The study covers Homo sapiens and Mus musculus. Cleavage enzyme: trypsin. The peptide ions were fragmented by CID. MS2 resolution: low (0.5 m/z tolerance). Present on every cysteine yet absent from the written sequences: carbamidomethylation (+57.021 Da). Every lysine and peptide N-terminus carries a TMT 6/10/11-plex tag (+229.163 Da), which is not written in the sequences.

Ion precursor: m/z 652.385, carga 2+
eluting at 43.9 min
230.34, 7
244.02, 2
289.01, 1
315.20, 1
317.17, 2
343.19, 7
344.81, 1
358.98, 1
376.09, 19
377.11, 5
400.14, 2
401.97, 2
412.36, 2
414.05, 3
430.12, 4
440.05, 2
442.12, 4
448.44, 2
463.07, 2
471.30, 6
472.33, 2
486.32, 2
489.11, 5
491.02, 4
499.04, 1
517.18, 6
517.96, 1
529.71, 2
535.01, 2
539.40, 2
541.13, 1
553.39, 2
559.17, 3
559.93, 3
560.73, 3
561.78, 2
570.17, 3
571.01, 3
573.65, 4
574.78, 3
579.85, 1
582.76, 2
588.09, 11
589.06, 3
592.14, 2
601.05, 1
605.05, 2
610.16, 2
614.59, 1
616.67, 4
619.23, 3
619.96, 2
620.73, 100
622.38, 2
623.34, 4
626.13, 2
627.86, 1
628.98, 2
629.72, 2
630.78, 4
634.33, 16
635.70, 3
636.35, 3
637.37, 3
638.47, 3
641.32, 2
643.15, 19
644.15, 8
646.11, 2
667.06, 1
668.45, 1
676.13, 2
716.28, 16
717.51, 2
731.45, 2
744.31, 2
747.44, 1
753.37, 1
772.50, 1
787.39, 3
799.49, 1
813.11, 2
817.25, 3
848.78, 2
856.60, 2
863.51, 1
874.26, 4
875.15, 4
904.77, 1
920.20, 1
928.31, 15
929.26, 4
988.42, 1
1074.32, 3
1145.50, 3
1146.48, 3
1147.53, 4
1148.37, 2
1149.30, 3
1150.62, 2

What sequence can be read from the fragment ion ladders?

The 2+ precursor ion, m/z 652.385, has neutral mass 1302.755 Da.

The y series goes from the C-terminus, and its starting value is water plus a proton (19.018):
y1 376.09: +357.07 = K(+229.16)
y2 491.02: +114.93 = D
y3 619.23: +128.21 = Q
y4 716.28: +97.05 = P
y5 787.39: +71.11 = A
y6 874.26: +86.87 = S
MH+ minus the last y ion: 429.50 = a gap consistent with A + E, or L/I + S, or T + V, after taking off the terminal +229.16

The b-ion series, read from the N-terminus, with a start of 1.007 (one proton):
b2 430.12: +429.11 = a gap consistent with A + E, or L/I + S, or T + V, after taking off the terminal +229.16
b3 517.18: +87.06 = S
b4 588.09: +70.91 = A
b(n) 928.31: +340.22 = a stretch of undetermined residues
Step from the last b ion to MH+ less water: 357.44 = K(+229.16)

Sequence with mass gaps: [429.11 Da]SAPQDK.

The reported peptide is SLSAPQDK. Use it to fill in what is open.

[TMT6plex]-SL accounts for the 429.11 gap (calc. 429.279).
Peptide mass: 1302.755 Da (calculated).

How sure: high, 99%
Peak identities: 376.09 is y1; 377.11 is y1 13C; 430.12 is b2; 489.11 is a3; 491.02 is y2; 517.18 is b3; 570.17 is b4-H2O; 588.09 is b4; 589.06 is b4 13C; 619.23 is y3; 643.15 is precursor-H2O^2+; 716.28 is y4; 787.39 is y5; 874.26 is y6; 928.31 is b7; 929.26 is b7 13C